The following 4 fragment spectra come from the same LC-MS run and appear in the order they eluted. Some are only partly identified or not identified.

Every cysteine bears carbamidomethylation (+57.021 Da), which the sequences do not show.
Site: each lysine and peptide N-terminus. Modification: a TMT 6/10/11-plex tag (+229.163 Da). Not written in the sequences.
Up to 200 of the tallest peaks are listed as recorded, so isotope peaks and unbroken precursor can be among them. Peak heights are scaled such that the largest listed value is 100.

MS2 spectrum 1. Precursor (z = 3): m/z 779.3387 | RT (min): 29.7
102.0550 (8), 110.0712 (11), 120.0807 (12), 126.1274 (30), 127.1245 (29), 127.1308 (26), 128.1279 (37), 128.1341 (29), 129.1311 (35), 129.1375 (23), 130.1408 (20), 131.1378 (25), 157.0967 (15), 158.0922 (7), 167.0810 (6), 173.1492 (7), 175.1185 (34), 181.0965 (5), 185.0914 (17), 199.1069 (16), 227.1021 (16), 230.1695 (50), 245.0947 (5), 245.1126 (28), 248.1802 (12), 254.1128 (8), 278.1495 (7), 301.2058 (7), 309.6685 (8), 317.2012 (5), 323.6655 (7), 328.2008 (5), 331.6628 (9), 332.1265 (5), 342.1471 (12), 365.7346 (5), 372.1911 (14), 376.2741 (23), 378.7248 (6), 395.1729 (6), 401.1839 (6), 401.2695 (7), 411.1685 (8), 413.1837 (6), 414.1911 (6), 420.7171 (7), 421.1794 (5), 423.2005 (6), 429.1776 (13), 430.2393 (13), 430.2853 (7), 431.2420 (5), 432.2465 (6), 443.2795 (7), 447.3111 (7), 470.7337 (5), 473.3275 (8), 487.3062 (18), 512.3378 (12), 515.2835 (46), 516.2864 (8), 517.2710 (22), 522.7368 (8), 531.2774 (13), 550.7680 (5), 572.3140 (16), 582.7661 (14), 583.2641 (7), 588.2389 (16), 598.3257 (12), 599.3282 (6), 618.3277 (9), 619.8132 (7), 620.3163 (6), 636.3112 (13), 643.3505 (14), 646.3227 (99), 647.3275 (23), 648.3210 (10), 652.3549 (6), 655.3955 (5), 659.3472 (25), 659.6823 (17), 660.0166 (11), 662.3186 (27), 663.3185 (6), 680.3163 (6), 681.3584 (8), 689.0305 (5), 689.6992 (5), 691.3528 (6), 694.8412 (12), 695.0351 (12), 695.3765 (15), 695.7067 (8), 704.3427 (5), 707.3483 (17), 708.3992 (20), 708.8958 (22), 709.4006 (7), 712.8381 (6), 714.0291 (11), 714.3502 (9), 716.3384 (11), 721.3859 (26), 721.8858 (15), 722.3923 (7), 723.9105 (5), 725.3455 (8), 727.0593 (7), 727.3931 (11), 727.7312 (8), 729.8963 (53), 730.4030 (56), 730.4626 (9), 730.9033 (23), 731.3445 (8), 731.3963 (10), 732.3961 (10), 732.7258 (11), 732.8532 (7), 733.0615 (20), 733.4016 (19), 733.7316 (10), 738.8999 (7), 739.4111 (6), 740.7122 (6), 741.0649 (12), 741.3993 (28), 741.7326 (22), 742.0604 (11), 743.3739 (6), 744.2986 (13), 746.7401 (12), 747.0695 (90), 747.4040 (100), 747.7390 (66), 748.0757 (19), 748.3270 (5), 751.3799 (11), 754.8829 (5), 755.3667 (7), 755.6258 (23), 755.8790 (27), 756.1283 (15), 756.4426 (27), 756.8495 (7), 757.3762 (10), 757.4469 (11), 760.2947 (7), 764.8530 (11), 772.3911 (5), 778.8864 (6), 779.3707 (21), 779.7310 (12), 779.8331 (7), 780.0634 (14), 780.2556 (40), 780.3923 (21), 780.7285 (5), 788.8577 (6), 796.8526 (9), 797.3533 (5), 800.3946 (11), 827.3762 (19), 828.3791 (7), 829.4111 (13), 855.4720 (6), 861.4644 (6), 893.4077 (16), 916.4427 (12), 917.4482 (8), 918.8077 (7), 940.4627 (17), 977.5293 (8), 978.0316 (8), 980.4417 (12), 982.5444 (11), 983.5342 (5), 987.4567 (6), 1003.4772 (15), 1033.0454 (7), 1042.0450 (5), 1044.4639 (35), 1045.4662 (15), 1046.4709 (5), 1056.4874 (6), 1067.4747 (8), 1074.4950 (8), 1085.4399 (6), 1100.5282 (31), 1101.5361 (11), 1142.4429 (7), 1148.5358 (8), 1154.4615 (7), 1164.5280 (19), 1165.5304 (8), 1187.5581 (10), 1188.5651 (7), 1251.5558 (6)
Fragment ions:
175.1185  y1
423.2005  y3
636.3112  y6
707.3483  y7
893.4077  y9
980.4417  y10
1067.4747  y11
1164.5280  y12
582.7661  y12 2+
1251.5558  y13
748.3270  y15 2+
796.8526  y16 2+
301.2058  b1
432.2465  b2
744.2986  b4
1085.4399  b7
158.0922  y1-NH3
572.3140  y6-CH4SO
643.3505  y7-CH4SO
772.3911  y8-CH4SO
829.4111  y9-CH4SO
916.4427  y10-CH4SO
1003.4772  y11-CH4SO
1100.5282  y12-CH4SO
550.7680  y12-CH4SO 2+
1187.5581  y13-CH4SO
764.8530  y16-CH4SO 2+
515.2835  b3-H3PO4
646.3227  b4-H3PO4
743.3739  b5-H3PO4
987.4567  b7-H3PO4
1074.4950  b8-H3PO4
1154.4615  b8-H2O
102.0550  imm E
230.1695  tag ion
126.1274  reporter
127.1245  reporter
127.1308  reporter
128.1279  reporter
128.1341  reporter
129.1311  reporter
129.1375  reporter
130.1408  reporter
131.1378  reporter
516.2864  b3-H3PO4 13C
583.2641  y12 2+ 13C
647.3275  b4-H3PO4 13C
797.3533  y16 2+ 13C
917.4482  y10-CH4SO 13C
1101.5361  y12-CH4SO 13C
1165.5304  y12 13C
1188.5651  y13-CH4SO 13C
Peptide call: AMT[Phospho]MPPM[Oxidation]SPSSGEAGGVTM[Oxidation]R
Confidence: confident
Could also be: none
Bond coverage: 13 of 19; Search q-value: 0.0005

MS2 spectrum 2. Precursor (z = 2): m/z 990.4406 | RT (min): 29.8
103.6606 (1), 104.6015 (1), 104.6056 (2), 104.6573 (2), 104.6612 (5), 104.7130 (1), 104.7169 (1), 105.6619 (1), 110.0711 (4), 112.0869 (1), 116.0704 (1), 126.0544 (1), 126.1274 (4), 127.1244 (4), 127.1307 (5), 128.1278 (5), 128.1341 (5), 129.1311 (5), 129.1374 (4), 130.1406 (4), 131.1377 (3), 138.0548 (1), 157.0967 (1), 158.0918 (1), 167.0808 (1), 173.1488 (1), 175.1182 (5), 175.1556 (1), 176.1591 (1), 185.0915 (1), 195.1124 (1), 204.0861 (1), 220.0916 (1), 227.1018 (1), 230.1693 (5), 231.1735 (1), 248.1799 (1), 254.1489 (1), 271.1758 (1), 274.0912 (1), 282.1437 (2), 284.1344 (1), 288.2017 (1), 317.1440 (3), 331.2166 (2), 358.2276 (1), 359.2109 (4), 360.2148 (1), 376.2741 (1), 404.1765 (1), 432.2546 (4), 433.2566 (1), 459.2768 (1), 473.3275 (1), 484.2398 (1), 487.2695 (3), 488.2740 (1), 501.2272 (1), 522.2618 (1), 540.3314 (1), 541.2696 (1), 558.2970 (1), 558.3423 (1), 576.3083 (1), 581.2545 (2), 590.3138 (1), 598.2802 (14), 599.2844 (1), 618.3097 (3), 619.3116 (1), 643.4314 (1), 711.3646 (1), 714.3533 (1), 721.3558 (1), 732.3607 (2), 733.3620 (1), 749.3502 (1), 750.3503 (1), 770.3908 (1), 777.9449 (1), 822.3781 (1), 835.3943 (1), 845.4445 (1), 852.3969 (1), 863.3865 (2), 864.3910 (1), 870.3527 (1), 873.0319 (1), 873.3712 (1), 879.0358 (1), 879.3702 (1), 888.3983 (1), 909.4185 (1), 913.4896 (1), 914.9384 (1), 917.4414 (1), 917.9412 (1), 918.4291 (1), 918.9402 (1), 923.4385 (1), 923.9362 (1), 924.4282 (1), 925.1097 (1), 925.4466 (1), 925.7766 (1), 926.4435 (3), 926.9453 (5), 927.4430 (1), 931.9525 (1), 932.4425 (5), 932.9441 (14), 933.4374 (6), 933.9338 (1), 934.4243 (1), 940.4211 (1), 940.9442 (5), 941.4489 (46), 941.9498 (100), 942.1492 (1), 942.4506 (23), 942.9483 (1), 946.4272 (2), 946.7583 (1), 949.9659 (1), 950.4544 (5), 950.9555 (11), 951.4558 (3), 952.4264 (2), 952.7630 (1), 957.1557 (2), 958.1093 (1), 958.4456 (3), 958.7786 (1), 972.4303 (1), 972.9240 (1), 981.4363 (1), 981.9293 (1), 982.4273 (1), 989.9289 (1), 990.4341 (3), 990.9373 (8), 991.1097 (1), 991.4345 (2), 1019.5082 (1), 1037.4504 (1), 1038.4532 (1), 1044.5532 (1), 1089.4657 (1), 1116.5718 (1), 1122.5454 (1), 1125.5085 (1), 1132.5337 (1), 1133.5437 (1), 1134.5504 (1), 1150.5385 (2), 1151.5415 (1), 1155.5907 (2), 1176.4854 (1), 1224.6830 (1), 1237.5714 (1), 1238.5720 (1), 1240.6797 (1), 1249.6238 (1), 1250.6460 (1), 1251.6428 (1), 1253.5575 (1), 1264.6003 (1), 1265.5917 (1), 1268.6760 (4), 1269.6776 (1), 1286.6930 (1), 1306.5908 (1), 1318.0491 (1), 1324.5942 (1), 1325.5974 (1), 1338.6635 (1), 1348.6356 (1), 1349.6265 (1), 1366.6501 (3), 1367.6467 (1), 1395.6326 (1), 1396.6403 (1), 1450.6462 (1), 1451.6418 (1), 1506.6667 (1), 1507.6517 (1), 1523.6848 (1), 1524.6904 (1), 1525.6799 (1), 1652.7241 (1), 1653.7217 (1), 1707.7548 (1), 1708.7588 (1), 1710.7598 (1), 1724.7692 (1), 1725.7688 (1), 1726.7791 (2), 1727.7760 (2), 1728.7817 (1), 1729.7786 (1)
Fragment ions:
175.1182  y1
288.2017  y2
432.2546  y4
576.3083  y6
359.2109  b1
487.2695  b2
618.3097  b3
749.3502  b4
863.3865  b5
1037.4504  b7
1150.5385  b8
158.0918  y1-NH3
271.1758  y2-NH3
558.2970  y6-H2O
732.3607  y8-H3PO4
845.4445  y9-H3PO4
1019.5082  y11-H3PO4
1133.5437  y12-H3PO4
1264.6003  y13-H3PO4
1395.6326  y14-H3PO4
1523.6848  y15-H3PO4
1132.5337  b8-H2O
1306.5908  b10-H3PO4
1450.6462  b12-H3PO4
331.2166  a1
459.2768  a2
590.3138  a3
721.3558  a4
835.3943  a5
1122.5454  a8
941.4489  prec-H3PO4 2+
981.4363  prec-H2O 2+
981.9293  prec-NH3 2+
990.4341  prec 2+
112.0869  imm R-NH3
230.1693  tag ion
126.1274  reporter
127.1244  reporter
127.1307  reporter
128.1278  reporter
128.1341  reporter
129.1311  reporter
129.1374  reporter
130.1406  reporter
131.1377  reporter
231.1735  tag ion 13C
360.2148  b1 13C
433.2566  y4 13C
488.2740  b2 13C
619.3116  b3 13C
733.3620  y8-H3PO4 13C
750.3503  b4 13C
864.3910  b5 13C
941.9498  prec-H3PO4 2+ 13C
942.4506  prec-H3PO4 2+ 13C2
942.9483  prec-H3PO4 2+ 13C3
982.4273  prec-NH3 2+ 13C
1038.4532  b7 13C
1134.5504  y12-H3PO4 13C
1151.5415  b8 13C
1396.6403  y14-H3PO4 13C
1451.6418  b12-H3PO4 13C
1524.6904  y15-H3PO4 13C
Peptide call: EQMMNSSIS[Phospho]SGSGSLR
Confidence: tentative
Could also be: EQMMNSSISS[Phospho]GSGSLR [doubtful]; EQMMNSSISSGS[Phospho]GSLR [doubtful]

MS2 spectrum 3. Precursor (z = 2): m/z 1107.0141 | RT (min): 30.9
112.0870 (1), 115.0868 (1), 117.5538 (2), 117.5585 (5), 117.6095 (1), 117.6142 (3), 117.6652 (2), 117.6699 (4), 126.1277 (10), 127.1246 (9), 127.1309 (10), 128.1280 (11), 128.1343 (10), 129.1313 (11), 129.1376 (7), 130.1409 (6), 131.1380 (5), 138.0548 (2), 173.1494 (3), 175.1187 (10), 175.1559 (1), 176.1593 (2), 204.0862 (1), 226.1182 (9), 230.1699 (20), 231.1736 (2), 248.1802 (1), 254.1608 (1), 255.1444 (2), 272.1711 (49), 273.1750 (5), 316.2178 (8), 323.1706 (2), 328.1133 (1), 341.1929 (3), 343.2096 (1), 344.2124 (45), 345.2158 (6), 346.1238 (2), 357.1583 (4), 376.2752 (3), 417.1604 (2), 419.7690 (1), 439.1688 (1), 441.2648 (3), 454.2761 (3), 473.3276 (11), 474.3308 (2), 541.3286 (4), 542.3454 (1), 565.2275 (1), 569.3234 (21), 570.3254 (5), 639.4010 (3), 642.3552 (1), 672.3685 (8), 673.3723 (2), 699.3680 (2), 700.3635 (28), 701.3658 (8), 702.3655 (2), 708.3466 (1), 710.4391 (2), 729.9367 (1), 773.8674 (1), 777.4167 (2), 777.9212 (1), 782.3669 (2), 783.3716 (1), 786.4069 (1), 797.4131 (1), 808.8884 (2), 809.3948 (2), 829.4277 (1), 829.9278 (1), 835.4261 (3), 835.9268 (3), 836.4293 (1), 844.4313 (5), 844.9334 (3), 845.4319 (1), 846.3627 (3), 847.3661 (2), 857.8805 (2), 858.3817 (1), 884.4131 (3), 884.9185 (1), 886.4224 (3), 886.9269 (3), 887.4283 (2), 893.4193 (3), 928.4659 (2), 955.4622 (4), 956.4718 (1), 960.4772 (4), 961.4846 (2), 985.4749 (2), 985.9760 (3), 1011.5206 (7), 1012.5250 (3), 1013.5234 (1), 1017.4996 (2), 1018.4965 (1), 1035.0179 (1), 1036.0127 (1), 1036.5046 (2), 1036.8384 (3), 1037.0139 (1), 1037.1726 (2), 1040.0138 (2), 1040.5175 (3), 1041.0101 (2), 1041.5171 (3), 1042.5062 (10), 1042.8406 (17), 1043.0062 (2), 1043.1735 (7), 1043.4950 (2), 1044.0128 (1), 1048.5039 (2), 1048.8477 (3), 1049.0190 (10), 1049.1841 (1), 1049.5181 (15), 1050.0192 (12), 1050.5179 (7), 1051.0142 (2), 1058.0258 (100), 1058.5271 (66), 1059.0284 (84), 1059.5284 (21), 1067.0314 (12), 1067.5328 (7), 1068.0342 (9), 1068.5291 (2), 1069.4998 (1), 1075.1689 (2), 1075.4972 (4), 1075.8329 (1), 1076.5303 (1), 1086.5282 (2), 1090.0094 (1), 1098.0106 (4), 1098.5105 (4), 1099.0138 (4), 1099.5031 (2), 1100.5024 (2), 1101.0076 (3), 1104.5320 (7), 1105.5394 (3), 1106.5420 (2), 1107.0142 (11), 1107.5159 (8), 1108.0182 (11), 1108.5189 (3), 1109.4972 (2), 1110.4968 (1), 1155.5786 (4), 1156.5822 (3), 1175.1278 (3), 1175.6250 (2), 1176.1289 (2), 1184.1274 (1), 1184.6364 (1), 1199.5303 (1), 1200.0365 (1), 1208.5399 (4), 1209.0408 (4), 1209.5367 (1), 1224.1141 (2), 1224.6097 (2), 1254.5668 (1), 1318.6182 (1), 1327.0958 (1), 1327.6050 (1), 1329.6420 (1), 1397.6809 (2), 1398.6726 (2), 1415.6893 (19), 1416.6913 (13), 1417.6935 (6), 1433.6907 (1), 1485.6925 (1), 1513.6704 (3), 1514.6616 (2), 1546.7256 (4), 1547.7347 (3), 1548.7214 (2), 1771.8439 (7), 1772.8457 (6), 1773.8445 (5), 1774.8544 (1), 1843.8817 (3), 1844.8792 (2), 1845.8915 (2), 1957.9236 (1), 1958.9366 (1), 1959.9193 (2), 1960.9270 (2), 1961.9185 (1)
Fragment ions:
175.1187  y1
272.1711  y2
439.1688  y3
1109.4972  y10
1513.6704  y14
344.2124  b1
441.2648  b2
569.3234  b3
700.3635  b4
797.4131  b5
960.4772  b6
1017.4996  b7
1104.5320  b8
1329.6420  b10
254.1608  y2-H2O
255.1444  y2-NH3
341.1929  y3-H3PO4
454.2761  y4-H3PO4
642.3552  y6-H3PO4
786.4069  y8-H3PO4
1011.5206  y10-H3PO4
1155.5786  y12-H3PO4
1415.6893  y14-H3PO4
708.3466  y14-H3PO4 2+
1546.7256  y15-H3PO4
773.8674  y15-H3PO4 2+
1771.8439  y17-H3PO4
886.4224  y17-H3PO4 2+
1086.5282  b8-H2O
1398.6726  b11-H2O
1843.8817  b16-H3PO4
316.2178  a1
541.3286  a3
672.3685  a4
1076.5303  a8
1058.0258  prec-H3PO4 2+
1098.0106  prec-H2O 2+
1107.0142  prec 2+
226.1182  internal PQ
357.1583  internal PQM
112.0870  imm R-NH3
230.1699  tag ion
126.1277  reporter
127.1246  reporter
127.1309  reporter
128.1280  reporter
128.1343  reporter
129.1313  reporter
129.1376  reporter
130.1409  reporter
131.1380  reporter
231.1736  tag ion 13C
273.1750  y2 13C
345.2158  b1 13C
570.3254  b3 13C
673.3723  a4 13C
701.3658  b4 13C
702.3655  b4 13C2
886.9269  y17-H3PO4 2+ 13C
887.4283  y17-H3PO4 2+ 13C2
961.4846  b6 13C
1012.5250  y10-H3PO4 13C
1013.5234  y10-H3PO4 13C2
1018.4965  b7 13C
1058.5271  prec-H3PO4 2+ 13C
1059.0284  prec-H3PO4 2+ 13C2
1059.5284  prec-H3PO4 2+ 13C3
1098.5105  prec-H2O 2+ 13C
1099.0138  prec-H2O 2+ 13C2
1105.5394  b8 13C
1106.5420  b8 13C2
1107.5159  prec 2+ 13C
1108.0182  prec 2+ 13C2
1108.5189  prec 2+ 13C3
1110.4968  y10 13C
1156.5822  y12-H3PO4 13C
1416.6913  y14-H3PO4 13C
1417.6935  y14-H3PO4 13C2
1514.6616  y14 13C
1547.7347  y15-H3PO4 13C
1772.8457  y17-H3PO4 13C
1773.8445  y17-H3PO4 13C2
1774.8544  y17-H3PO4 13C3
1844.8792  b16-H3PO4 13C
1845.8915  b16-H3PO4 13C2
Peptide call: NPQMPYGSPQSGSTLS[Phospho]PR
Confidence: confident
Could also be: none
Bond coverage: 12 of 17; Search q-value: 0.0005

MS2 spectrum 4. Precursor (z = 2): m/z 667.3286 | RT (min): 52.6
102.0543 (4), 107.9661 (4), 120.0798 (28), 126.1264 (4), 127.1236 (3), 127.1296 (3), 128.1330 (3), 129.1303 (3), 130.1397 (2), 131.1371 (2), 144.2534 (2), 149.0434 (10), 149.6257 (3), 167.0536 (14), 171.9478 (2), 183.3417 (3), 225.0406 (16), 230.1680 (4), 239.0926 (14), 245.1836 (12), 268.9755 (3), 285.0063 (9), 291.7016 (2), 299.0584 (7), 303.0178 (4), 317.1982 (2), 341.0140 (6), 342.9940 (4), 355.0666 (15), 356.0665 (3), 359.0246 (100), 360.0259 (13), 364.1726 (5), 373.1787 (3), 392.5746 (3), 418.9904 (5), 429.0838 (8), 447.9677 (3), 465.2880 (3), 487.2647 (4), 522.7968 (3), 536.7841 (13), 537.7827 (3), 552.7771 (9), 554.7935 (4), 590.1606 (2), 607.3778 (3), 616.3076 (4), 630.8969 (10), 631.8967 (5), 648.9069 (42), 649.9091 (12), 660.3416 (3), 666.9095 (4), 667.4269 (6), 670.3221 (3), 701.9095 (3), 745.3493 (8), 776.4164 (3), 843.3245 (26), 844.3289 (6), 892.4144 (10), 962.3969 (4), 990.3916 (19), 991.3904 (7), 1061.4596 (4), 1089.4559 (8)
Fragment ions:
245.1836  y2
317.1982  b1
843.3245  b5
990.3916  b6
1089.4559  b7
487.2647  b3-H3PO4
616.3076  b4-H3PO4
745.3493  b5-H3PO4
892.4144  b6-H3PO4
962.3969  a6
1061.4596  a7
102.0543  imm E
120.0798  imm F
230.1680  tag ion
126.1264  reporter
127.1236  reporter
127.1296  reporter
128.1330  reporter
129.1303  reporter
130.1397  reporter
131.1371  reporter
844.3289  b5 13C
991.3904  b6 13C
Peptide call: SS[Phospho]TEEFVLL
Confidence: tentative
Could also be: SST[Phospho]EEFVLL [tentative]

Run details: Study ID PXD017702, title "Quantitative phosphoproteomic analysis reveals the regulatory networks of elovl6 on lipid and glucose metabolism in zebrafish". organism=Danio rerio. The sample: material: liver; extract: IMAC phosphopeptide enrichment; tmt mix: wild type and elovl6 knockout livers. Enzymatic digestion was performed using trypsin. Spectra were acquired by HCD fragmentation; the instrument was Q Exactive Plus.